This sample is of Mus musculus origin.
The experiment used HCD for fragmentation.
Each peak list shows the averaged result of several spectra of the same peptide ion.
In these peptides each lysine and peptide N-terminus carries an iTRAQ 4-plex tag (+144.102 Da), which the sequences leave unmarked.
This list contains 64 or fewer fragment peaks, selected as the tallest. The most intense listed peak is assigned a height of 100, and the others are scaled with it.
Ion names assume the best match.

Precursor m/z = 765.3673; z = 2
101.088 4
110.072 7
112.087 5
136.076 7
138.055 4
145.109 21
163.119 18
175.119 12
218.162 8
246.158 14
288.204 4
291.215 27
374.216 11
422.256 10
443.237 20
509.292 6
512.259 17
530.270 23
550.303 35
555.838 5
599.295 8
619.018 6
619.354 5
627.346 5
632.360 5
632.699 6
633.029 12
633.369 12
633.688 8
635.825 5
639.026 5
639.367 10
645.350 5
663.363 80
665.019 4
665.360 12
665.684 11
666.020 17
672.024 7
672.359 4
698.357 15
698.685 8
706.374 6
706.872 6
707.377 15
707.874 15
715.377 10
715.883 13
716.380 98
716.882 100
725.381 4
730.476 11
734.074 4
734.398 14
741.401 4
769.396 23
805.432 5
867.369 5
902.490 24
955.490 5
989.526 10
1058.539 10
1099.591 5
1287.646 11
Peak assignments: y1 +K at 291.215, y2 +M at 422.256, y3 +S at 509.292, y5 +PG at 663.363, y6 +A at 734.398, y7 +A at 805.432, y8 +P at 902.490, y9 +S at 989.526, b1 +T at 246.158, b2 +Q at 374.216, b7 at 867.369, y5-H2O at 645.350, y10-H3PO4 at 1058.539, b3-H3PO4 at 443.237, b4-H3PO4 at 530.270, b6-H3PO4 at 698.357, b7-H3PO4 at 769.396, a1 at 218.162, parent-H3PO4²⁺ at 716.380, intact tag at 145.109, parent-H3PO4²⁺ isotope at 716.882
Peptide call: TQS[Phospho]SPAAPGSMK
How sure: leaning, 80%
Close rivals: TQSS[Phospho]PAAPGSMK [doubtful, 15%]
Source protein: Histone deacetylase 5 (Hdac5, Q9Z2V6)